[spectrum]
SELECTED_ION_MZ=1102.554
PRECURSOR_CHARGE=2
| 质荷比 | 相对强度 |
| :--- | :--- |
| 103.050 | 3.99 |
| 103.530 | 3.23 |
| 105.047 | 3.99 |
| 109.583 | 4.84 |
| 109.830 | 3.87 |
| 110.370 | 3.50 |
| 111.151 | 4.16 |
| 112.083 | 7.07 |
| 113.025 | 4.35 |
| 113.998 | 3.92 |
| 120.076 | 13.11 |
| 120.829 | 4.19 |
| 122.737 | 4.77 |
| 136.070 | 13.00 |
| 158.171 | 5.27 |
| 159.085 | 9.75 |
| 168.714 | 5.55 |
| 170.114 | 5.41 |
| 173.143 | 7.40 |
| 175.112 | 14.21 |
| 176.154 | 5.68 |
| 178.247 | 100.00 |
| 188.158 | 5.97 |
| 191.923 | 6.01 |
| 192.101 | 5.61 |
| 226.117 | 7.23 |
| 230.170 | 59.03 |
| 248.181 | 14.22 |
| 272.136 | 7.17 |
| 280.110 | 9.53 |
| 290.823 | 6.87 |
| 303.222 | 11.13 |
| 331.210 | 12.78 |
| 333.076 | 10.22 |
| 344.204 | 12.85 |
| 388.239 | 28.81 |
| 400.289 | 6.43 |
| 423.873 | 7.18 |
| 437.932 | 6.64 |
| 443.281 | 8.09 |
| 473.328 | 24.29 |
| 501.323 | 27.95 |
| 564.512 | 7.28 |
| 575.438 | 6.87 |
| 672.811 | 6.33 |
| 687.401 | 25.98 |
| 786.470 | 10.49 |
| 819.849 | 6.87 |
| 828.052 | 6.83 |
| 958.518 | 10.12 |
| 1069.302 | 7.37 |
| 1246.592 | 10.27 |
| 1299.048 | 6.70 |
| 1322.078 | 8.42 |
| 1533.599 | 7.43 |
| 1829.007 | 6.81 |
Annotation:
y10	1246.592
b2	388.239
b3	501.323
b4	687.401
b5	786.470
b7	958.518
y2-NH3	272.136
a1	303.222
a3	473.328
cleaved tag	230.170
Candidate: (tmt)-TGLWVGDC(cam)FIYTSSVNR
Confidence: fairly high
Competing matches: none close
Chemical formula: C96[13C]4H151N24[15N]O29S | Intensity explained: 34% | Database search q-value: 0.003 | Taxon: Homo sapiens | Precursor neutral mass: 2203.093 Da | Order not shown by the fragments: T1-G2, G6-D7, C8-R17

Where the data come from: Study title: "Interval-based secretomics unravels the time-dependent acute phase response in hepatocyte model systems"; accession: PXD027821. The sample was sourced from Homo sapiens. Secretomes dried, processed by SP3, digested with trypsin/LysC, TMT-labelled, pooled, high-pH reversed-phase fractionated into 8 fractions; nanoLC C18 50 cm, DDA on Q Exactive Plus or Orbitrap Fusion Lumos. Conditions of this sample: material: secretome (cell culture supernatant). The digest was prepared with trypsin.